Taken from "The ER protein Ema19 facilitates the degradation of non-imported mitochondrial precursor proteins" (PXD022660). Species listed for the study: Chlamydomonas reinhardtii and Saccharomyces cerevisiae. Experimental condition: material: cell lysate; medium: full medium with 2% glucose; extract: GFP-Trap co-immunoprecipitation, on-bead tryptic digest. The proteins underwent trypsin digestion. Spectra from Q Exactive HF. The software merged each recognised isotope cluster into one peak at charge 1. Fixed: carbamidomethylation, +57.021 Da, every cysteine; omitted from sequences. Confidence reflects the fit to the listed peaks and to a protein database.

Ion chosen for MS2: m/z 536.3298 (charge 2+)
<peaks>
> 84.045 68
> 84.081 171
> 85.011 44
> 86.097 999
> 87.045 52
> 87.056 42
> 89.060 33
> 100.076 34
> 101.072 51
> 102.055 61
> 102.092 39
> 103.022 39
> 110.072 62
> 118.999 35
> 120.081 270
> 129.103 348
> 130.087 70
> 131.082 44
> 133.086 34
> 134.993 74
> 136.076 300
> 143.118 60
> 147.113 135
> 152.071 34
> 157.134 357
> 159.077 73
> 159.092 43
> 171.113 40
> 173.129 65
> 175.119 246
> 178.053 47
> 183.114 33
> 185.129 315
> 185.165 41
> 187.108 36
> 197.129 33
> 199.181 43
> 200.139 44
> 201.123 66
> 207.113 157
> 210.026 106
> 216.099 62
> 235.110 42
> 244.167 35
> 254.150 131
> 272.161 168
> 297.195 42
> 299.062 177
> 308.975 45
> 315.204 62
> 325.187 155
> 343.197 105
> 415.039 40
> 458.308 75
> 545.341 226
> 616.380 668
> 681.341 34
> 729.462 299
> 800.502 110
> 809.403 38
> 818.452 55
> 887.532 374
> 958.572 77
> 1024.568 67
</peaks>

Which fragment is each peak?
86.10 = immonium L/I; 131.08 = internal-AS-CO; 143.12 = internal-GL-CO; 157.13 = a2; 159.08 = internal-AS; 171.11 = internal-GL; 175.12 = y1; 185.13 = b2; 216.10 = internal-ASG; 244.17 = a3; 254.15 = b3-H2O; 272.16 = b3; 315.20 = a4; 325.19 = b4-H2O; 343.20 = b4; 458.31 = y4; 545.34 = y5; 616.38 = y6; 729.46 = y7; 800.50 = y8; 887.53 = y9; 958.57 = y10

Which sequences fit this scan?
LASAIASGLLR (99%)